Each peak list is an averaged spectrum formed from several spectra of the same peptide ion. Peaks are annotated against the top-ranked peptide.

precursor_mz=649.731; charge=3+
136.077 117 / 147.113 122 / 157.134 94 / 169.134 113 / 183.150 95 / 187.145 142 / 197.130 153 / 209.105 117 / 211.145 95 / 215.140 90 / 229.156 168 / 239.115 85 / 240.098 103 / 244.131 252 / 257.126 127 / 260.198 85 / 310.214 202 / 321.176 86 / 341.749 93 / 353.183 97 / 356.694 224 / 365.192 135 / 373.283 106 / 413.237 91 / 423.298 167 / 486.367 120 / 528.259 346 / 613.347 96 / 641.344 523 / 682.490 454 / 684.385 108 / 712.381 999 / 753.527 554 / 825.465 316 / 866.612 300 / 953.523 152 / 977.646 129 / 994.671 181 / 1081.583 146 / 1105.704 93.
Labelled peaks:
  147.113 y1 +K
  260.198 y2 +L
  373.283 y3 +L
  187.145 y3^2+
  486.367 y4 +L
  682.490 y6 +PV
  341.749 y6^2+
  753.527 y7 +A
  866.612 y8 +I
  994.671 y9 +Q
  209.105 b2 +HA
  365.192 b4 +GV
  528.259 b5 +Y
  641.344 b6 +I
  321.176 b6^2+
  712.381 b7 +A
  356.694 b7^2+
  825.465 b8 +L
  413.237 b8^2+
  953.523 b9 +Q
  1081.583 b10 +Q
  977.646 y9-17
  1105.704 y10-17
  613.347 a6
  684.385 a7
  169.134 internal PV-28
  197.130 internal PV
  257.126 internal QQ
  310.214 internal PVL
  423.298 internal PVLL
  136.077 imm Y
First choice: HAGVYIALQQIAPVLLLK (prob. 99%)
Chemical formula: C93H155N23O22 | Calculated monoisotopic mass: 1946.1717 Da | Explained intensity: 86% | Bond coverage: 14 of 17 | Protein: Fe(3+) dicitrate-binding periplasmic protein FecB (fecB, P15028) | Organism: Escherichia coli | Residues the ladder does not order: H1-A2, G3-V4, P13-V14

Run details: The sample derives from Escherichia coli. Fragmentation method: HCD.